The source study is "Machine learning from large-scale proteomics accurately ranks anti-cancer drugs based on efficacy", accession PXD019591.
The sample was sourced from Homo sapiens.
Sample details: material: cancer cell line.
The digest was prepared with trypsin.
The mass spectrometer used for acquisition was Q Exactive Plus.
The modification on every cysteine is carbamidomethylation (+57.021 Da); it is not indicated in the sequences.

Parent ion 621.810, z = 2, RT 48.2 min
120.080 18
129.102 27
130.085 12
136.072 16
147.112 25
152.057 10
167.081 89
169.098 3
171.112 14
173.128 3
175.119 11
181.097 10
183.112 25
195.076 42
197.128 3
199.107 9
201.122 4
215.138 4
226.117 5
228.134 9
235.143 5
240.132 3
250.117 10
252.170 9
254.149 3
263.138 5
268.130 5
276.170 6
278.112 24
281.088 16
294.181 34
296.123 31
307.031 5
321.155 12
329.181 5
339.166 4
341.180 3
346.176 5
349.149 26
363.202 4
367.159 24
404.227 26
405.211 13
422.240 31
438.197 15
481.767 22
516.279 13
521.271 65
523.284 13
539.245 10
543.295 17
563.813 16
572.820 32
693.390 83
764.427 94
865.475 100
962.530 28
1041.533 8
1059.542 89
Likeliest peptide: LS[+79.9663]PTAATVQFK, almost certain, 99%
Modified residues: phosphorylation on S2
Theoretical neutral mass: 1241.6057 Da
Matched intensity: 54%
Bond coverage: 7 of 10
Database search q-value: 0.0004
From protein: B-cell CLL/lymphoma 6 member B protein (BCL6B, Q8N143)
Location: 256-266
Order not shown by the fragments: L1-S2, A6-V8
Ion assignments: y8 = 865.475, y7 = 764.427, y6 = 693.390, y2 = 294.181, p-98^2 = 572.820, y3 = 422.240, y9 = 962.530, y1-18 = 129.102, y3-18 = 404.227, b2-98 = 183.112, y1 = 147.112, y9^2 = 481.767, imm F = 120.080, b2 = 281.088, internal PT-28 = 171.112, y10-98^2 = 516.279, b6-98 = 523.284, y3-17 = 405.211, y1-17 = 130.085, internal PT-18 = 181.097, internal PT = 199.107, internal VQ = 228.134, y2-18 = 276.170, internal TVQ = 329.181, internal TV = 201.122, internal TV-28 = 173.128, internal PTAA = 341.180